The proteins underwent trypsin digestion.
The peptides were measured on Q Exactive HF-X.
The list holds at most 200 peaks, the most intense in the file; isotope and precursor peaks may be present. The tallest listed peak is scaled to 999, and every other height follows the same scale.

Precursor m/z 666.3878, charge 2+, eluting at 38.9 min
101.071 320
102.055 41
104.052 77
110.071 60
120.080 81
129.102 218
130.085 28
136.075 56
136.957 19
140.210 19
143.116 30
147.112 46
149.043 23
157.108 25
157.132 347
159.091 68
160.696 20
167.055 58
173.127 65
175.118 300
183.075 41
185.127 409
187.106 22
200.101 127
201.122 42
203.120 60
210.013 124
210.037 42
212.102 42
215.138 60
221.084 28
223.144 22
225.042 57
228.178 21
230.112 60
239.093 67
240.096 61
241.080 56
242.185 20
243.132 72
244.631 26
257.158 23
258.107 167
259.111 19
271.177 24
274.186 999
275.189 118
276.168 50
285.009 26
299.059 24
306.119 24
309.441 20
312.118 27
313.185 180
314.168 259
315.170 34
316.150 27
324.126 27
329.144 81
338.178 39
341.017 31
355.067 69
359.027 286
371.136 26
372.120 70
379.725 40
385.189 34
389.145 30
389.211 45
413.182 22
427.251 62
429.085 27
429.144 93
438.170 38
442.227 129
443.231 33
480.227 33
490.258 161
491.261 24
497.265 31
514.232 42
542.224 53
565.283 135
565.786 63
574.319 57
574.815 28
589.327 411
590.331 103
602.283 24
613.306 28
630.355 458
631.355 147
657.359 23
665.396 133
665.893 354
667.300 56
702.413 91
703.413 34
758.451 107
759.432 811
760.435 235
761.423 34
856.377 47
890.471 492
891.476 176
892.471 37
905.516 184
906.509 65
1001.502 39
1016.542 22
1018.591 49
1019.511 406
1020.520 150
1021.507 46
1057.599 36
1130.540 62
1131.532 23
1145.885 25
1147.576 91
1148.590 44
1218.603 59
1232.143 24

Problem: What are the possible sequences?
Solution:
1. ALELFKPGTSIR [99%]

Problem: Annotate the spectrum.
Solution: 102.055 [Imm-E] | 120.080 [Imm-F] | 157.108 [y1-H2O] | 157.132 [a2] | 175.118 [y1] | 185.127 [b2] | 271.177 [y2-NH3] | 314.168 [b3] | 315.170 [b3 13C] | 379.725 [y7^2] | 427.251 [b4] | 574.319 [b5] | 630.355 [y6] | 631.355 [y6 13C] | 702.413 [b6] | 703.413 [b6 13C] | 758.451 [y7] | 905.516 [y8] | 1018.591 [y9]
Another precursor seems to contribute: LAQEMGIVTDVR (2+, m/z 666.35): 274.186 [y2] | 313.185 [b3] | 389.211 [y3] | 442.227 [b4] | 490.258 [y4] | 589.327 [y5] | 759.432 [y7] | 890.471 [y8] | 1019.511 [y9] | 1147.576 [y10] | 1218.603 [y11]